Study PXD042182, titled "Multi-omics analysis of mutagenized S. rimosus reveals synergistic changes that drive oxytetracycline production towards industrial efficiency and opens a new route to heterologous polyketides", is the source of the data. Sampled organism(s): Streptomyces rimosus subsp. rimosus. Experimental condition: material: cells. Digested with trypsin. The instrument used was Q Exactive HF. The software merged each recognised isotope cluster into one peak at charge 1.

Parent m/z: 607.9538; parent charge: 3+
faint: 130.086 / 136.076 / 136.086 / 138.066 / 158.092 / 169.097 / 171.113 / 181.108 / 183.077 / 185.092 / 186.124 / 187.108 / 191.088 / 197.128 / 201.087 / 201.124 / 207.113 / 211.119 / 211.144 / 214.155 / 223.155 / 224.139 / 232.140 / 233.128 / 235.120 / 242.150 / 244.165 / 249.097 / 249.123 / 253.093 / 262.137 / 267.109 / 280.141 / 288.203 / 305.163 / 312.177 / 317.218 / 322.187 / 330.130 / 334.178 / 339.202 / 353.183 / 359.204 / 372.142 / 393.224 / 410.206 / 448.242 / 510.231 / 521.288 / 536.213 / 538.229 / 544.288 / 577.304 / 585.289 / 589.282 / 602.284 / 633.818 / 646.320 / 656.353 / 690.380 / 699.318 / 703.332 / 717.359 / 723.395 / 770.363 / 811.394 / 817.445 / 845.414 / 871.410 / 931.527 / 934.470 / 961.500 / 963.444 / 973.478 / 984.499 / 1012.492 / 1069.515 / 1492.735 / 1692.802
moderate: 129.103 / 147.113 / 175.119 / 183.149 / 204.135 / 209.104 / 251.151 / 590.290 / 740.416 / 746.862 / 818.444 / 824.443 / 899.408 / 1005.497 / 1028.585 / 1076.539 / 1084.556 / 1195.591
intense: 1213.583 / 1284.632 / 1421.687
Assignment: (+42.01)-SAEAHAEGASEPQRPSR
Posterior probability: 99%
Chemical formula: C73H116N26O29
Monoisotopic mass: 1820.8402 Da
Bonds covered: 11 of 16
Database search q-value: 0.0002
Organism: Streptomyces rimosus
Fragment matches:
m/z 158.092: y1-NH3
m/z 175.119: y1
m/z 181.108: int. AH-CO
m/z 183.077: b2-H2O
m/z 185.092: int. PS
m/z 201.087: b2
m/z 209.104: int. AH
m/z 280.141: int. AHA
m/z 322.187: y5++
m/z 330.130: b3
m/z 359.204: y3
m/z 510.231: a5
m/z 538.229: b5
m/z 602.284: p-NH3+++
m/z 633.818: y12-H2O++
m/z 723.395: y6-NH3
m/z 740.416: y6
m/z 746.862: y14++
m/z 811.394: y15++
m/z 1084.556: y10
m/z 1195.591: y11-H2O
m/z 1213.583: y11
m/z 1284.632: y12
m/z 1421.687: y13
m/z 1492.735: y14
m/z 1692.802: y16